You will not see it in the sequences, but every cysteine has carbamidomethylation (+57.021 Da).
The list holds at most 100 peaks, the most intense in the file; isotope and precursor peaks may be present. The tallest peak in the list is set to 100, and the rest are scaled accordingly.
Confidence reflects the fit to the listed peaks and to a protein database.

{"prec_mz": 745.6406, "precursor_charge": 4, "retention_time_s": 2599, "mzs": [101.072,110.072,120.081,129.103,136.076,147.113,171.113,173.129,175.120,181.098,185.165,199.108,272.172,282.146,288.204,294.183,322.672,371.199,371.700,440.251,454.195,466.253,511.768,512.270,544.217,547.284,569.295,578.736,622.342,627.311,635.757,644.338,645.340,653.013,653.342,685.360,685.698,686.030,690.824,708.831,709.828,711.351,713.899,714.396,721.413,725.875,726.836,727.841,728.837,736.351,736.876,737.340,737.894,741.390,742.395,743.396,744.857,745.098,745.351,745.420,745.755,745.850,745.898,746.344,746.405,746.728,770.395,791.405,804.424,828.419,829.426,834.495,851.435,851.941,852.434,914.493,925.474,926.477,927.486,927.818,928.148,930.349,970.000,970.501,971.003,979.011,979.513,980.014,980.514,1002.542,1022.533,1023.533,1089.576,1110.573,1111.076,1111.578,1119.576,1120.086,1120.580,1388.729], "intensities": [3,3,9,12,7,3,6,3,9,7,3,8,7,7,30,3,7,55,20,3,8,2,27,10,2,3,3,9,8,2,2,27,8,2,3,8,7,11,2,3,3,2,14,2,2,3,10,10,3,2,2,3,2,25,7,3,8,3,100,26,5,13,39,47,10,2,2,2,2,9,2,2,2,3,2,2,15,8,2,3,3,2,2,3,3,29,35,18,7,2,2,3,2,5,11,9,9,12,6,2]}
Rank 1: PTLQEGPGLQQKPRPEAEPPSPPSGDLR isolated at M+1
ID confidence: probable, 90%
Mods: none | Molecular formula: C129H208N38O43 | Calculated mass: 2977.5257 Da | Protein match: TBC1 domain family member 22A (TBC1D22A, Q8WUA7) | Location: 112-139 | Neutral mass: 2978.533 Da (M+1 peak)
Ions assigned: 371.199 y7++, 979.513 b18++ 13C, 288.204 y2+, 979.011 b18++, 644.338 y6+, 511.768 y10++, 741.390 y7+, 371.700 y7++ 13C, 980.014 b18++ 13C2, 925.474 y9+, 1120.086 b21++ 13C, 1111.076 b21-NH3++, 686.030 b19+++ 13C2, 512.270 y10++ 13C, 828.419 y8+, 175.120 y1+, 1111.578 b21-NH3++ 13C, 1119.576 b21++, 199.108 b2+, 685.360 b19+++, 454.195 internal PPSGD, 645.340 y6+ 13C, 926.477 y9+ 13C, 980.514 b18++ 13C3, 742.395 y7+ 13C, 685.698 b19+++ 13C, 322.672 y6++, 181.098 b2-H2O+, 282.146 internal PPS, 1120.580 b21++ 13C2, 171.113 a2+, 1110.573 b21-H2O++, 547.284 y5+, 569.295 b5+, 440.251 b4+, 653.342 y18+++, 294.183 b3-H2O+, 970.501 b18-H2O++ 13C, 971.003 b18-H2O++ 13C2, 1023.533 y10+ 13C, 851.941 y16++ 13C, 743.396 y7+ 13C2, 101.072 Imm-Q, 851.435 y16++, 970.000 b18-H2O++, 829.426 y8+ 13C, 927.486 y9+ 13C2, 1022.533 y10+, 914.493 b17++, 627.311 y6-NH3+, 653.013 b18+++

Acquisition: organism=Homo sapiens. The sample: material: kidney tissue; method: LC-MS/MS, Q Exactive HF. enzyme=trypsin. Spectra were acquired by HCD fragmentation.